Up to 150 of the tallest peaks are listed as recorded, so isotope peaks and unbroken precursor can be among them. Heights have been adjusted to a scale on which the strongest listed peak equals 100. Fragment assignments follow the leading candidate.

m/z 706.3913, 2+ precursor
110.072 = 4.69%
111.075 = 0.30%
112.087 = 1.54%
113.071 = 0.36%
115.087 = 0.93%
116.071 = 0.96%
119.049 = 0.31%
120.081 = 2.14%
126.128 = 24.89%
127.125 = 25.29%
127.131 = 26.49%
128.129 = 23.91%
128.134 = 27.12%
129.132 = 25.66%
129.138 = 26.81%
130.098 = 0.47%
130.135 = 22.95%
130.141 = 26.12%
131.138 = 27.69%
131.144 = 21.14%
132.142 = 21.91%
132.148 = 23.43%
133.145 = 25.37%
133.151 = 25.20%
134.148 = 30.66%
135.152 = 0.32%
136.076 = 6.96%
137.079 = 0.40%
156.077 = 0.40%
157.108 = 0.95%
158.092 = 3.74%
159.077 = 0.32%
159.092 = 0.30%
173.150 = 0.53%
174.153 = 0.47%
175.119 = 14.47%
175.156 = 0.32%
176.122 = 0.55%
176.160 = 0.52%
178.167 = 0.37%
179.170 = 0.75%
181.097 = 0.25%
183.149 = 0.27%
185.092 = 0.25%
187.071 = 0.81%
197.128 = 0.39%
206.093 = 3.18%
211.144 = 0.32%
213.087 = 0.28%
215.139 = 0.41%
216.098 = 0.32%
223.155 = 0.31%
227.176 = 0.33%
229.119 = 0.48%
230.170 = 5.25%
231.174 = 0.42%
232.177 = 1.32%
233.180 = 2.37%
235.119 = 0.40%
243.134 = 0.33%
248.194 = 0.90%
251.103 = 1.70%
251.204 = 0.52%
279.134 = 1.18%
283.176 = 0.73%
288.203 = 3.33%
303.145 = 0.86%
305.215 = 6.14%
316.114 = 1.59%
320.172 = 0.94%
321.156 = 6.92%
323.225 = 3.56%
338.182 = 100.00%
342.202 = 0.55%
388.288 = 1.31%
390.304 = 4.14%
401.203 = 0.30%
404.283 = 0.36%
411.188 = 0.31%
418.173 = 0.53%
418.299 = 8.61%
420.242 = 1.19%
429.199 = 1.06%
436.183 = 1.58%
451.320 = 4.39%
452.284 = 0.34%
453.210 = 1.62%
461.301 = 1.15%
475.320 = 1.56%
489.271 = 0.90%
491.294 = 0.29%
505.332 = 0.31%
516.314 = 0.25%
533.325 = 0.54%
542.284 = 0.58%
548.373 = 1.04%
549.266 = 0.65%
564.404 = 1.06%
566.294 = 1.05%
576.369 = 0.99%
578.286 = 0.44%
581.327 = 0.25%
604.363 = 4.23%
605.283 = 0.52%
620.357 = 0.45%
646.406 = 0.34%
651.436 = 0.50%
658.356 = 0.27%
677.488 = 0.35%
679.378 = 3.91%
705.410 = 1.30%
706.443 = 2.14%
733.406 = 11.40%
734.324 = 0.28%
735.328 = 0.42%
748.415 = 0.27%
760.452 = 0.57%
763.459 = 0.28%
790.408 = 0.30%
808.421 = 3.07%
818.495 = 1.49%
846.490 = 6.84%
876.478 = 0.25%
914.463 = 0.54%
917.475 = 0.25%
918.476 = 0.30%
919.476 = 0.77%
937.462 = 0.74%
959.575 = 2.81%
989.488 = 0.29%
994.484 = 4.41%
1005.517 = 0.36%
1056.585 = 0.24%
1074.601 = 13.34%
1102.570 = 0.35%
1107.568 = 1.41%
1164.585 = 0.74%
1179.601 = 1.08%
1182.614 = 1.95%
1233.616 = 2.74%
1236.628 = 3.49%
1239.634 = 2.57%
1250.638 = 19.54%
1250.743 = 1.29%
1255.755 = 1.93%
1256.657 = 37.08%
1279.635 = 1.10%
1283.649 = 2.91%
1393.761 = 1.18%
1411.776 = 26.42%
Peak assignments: 175.119 -> y1 +R, 338.182 -> y2 +Y, 453.210 -> y3 +D, 566.294 -> y4 +L, 679.378 -> y5 +I, 808.421 -> y6 +E, 937.462 -> y7 +E, 994.484 -> y8 +G, 418.299 -> b1 +(tmtpro)-L, 475.320 -> b2 +G, 604.363 -> b3 +E, 733.406 -> b4 +E, 846.490 -> b5 +I, 959.575 -> b6 +L, 1074.601 -> b7 +D, 157.108 -> y1-H2O, 158.092 -> y1-NH3, 320.172 -> y2-H2O, 321.156 -> y2-NH3, 436.183 -> y3-NH3, 549.266 -> y4-NH3, 790.408 -> y6-H2O, 1056.585 -> b7-H2O, 390.304 -> a1, 576.369 -> a3, 705.410 -> a4, 818.495 -> a5, 1411.776 -> precursor, 159.077 -> int. GE-CO, 187.071 -> int. GE, 215.139 -> int. EI-CO, 227.176 -> int. IL, 229.119 -> int. LD, 243.134 -> int. EI, 316.114 -> int. GEE, 342.202 -> int. ILD, 429.199 -> int. GEEI, 112.087 -> immonium R-NH3, 136.076 -> immonium Y, 305.215 -> whole tag, 126.128 -> reporter ion, 127.125 -> reporter ion, 127.131 -> reporter ion, 128.129 -> reporter ion, 128.134 -> reporter ion, 129.132 -> reporter ion, 129.138 -> reporter ion, 130.135 -> reporter ion, 130.141 -> reporter ion, 131.138 -> reporter ion, 131.144 -> reporter ion, 132.142 -> reporter ion, 132.148 -> reporter ion, 133.145 -> reporter ion, 133.151 -> reporter ion, 134.148 -> reporter ion, 135.152 -> reporter ion, 137.079 -> immonium Y 13C, 176.122 -> y1 13C
Shortlist:
  (tmtpro)-LGEEILDYR	99%
Calculated mass: 1410.7679 Da
Precursor mass error: +0.1 ppm
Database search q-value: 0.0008
Taxon: Python bivittatus

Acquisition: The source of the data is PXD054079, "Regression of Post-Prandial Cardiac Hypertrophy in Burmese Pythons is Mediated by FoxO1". In terms of species, the sample is from Python bivittatus. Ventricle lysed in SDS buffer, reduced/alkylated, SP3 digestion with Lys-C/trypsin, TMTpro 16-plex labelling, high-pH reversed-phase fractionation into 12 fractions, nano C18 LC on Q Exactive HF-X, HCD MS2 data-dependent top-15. Recorded for this sample: material: heart ventricle tissue; mixed: pooled feeding timepoints (TMT multiplex). The protease used was trypsin. Instrument = Q Exactive HF-X. Peaks come from MaxQuant's processed lists, in which most multiply charged fragments are given as 1+.